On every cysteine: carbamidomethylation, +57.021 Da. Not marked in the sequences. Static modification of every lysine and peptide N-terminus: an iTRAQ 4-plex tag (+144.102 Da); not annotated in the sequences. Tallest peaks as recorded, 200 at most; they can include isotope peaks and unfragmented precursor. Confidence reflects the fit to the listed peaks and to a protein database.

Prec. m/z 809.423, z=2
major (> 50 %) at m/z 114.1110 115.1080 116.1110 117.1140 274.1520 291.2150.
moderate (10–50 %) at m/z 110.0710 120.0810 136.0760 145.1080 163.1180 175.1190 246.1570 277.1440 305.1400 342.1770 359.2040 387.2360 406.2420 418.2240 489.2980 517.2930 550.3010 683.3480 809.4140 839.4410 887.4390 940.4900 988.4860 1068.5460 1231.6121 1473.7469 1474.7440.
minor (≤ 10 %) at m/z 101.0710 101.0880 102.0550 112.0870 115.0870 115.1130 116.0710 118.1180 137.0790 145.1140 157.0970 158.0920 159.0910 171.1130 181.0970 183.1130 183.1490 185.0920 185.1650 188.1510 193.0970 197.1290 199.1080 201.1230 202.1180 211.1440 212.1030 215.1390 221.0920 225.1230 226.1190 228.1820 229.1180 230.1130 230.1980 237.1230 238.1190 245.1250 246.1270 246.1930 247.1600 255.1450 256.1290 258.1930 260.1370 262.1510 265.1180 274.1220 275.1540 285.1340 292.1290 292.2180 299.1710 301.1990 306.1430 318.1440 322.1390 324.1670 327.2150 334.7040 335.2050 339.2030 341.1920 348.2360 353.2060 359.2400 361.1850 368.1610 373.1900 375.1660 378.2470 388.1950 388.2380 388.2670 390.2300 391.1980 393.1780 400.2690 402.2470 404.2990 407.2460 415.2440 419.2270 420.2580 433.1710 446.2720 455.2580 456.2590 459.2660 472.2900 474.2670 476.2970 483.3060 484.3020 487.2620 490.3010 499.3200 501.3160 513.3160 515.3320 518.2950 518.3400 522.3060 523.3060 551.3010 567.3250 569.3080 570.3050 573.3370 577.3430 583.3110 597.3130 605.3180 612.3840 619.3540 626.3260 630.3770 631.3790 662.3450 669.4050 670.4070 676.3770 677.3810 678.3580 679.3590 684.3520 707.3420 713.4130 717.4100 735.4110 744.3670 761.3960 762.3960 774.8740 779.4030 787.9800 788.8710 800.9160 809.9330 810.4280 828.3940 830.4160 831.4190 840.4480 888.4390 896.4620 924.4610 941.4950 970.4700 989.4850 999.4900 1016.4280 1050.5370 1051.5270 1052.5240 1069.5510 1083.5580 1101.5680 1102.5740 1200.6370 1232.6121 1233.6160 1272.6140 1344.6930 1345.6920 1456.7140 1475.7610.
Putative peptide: EIYQTYGFLPSR, 99%
Modified residues: only the fixed ones | Theoretical neutral mass: 1616.8320 Da | Intensity explained: 53% | Backbone bonds with an ion: 11 of 11 | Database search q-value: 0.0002 | From protein: Heat shock 70 kDa protein 13 (Hspa13, Q8BM72) | Measured neutral mass: 1616.831 Da | Stretches of unproven order: none
Fragment matches: 101.0710 imm(Q), 102.0550 imm(E), 112.0870 imm(R-NH3), 114.1110 reporter ion, 115.1080 reporter ion, 115.1130 reporter ion, 116.1110 reporter ion, 117.1140 reporter ion, 118.1180 reporter ion iso1, 120.0810 imm(F), 136.0760 imm(Y), 137.0790 imm(Y) iso1, 145.1080 tag ion, 158.0920 y1-NH3, 175.1190 y1, 245.1250 y2-NH3, 246.1570 a1, 247.1600 a1 iso1, 262.1510 y2, 274.1520 b1, 275.1540 b1 iso1, 322.1390 internal TYG, 341.1920 y3-H2O, 342.1770 y3-NH3, 359.2040 y3, 359.2400 a2, 368.1610 internal YGF, 375.1660 internal YQT-H2O, 387.2360 b2, 388.2380 b2 iso1, 393.1780 internal YQT, 455.2580 y4-NH3, 456.2590 y4-NH3 iso1, 472.2900 y4, 522.3060 a3, 523.3060 a3 iso1, 550.3010 b3, 551.3010 b3 iso1, 619.3540 y5, 676.3770 y6, 677.3810 y6 iso1, 678.3580 b4, 679.3590 b4 iso1, 761.3960 b5-H2O, 762.3960 b5-H2O iso1, 779.4030 b5, 800.9160 prec-NH3++, 839.4410 y7, 840.4480 y7 iso1, 924.4610 b6-H2O, 940.4900 y8, 941.4950 y8 iso1, 999.4900 b7, 1050.5370 y9-H2O, 1051.5270 y9-NH3, 1052.5240 y9-NH3 iso1, 1068.5460 y9, 1069.5510 y9 iso1, 1231.6121 y10, 1232.6121 y10 iso1, 1233.6160 y10 iso2, 1344.6930 y11, 1345.6920 y11 iso1

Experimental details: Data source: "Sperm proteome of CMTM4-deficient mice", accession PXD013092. Organism of origin: Mus musculus. Recorded for this sample: material: sperm; itraq mix: Cmtm4 knockout and wild type. Proteins were cut into peptides with trypsin. The spectra were recorded on Q Exactive.